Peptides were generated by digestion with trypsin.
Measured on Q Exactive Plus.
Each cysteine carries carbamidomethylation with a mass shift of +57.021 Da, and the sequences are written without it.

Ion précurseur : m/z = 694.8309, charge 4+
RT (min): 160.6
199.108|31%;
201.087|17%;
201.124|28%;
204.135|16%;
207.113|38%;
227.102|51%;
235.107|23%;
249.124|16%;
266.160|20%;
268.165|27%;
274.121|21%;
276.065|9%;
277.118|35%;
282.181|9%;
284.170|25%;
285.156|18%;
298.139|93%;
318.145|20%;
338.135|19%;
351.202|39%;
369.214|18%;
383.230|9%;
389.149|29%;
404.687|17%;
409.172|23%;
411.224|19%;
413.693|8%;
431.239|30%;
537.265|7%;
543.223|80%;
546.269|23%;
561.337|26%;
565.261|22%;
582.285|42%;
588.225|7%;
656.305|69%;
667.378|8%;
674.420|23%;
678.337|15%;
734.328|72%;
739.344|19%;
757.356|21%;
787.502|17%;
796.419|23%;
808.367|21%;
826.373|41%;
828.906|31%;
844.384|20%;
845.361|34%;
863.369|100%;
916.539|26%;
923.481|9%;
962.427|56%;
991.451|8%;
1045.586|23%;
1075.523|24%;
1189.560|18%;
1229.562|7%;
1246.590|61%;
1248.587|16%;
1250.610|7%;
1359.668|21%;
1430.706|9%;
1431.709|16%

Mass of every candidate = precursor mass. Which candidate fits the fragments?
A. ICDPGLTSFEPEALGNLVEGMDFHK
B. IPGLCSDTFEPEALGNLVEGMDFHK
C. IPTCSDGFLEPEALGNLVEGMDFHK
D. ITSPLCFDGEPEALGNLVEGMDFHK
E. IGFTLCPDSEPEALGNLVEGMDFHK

Choice A, ICDPGLTSFEPEALGNLVEGMDFHK. Counting the matched b and y ions gives 19 for A, 15 for B, 13 for C, 13 for D and 13 for E.

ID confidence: 99%
Identified fragments:
284.170: y2+
431.239: y3+
546.269: y4+
734.328: y6+
863.369: y7+
962.427: y8+
1075.523: y9+
1189.560: y10+
1246.590: y11+
1359.668: y12+
1430.706: y13+
828.906: y15++
274.121: b2+
389.149: b3+
543.223: b5+
656.305: b6+
757.356: b7+
844.384: b8+
991.451: b9+
266.160: y2-H2O+
845.361: y7-H2O+
1229.562: y11-NH3+
739.344: b7-H2O+
826.373: b8-H2O+
199.108: EP-CO internal
201.087: EA internal
207.113: SF-CO internal
227.102: EP internal
235.107: SF internal
249.124: FE-CO internal
268.165: PGL internal
276.065: CD internal
277.118: FE internal
285.156: LGN internal
298.139: PEA internal
369.214: PGLT internal
411.224: PEAL internal
582.285: PEALGN internal